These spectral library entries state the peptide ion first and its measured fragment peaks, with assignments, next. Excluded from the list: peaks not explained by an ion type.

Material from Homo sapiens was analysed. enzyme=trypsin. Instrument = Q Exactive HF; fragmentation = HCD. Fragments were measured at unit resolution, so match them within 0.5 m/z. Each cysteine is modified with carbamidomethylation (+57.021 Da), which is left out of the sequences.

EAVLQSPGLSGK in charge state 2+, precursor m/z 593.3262
129.1=51% y1-H2O
147.1=35% y1
173.1=73% a2
183.1=30% b2-H2O
187.1=40% y2-NH3
201.1=83% b2
204.1=19% y2
282.2=17% b3-H2O
291.1=35% y3
300.1=33% b3
461.3=21% y5
558.3=100% y6
645.4=71% y7
773.4=16% y8
886.5=39% y9
Confidence in the match: 0.99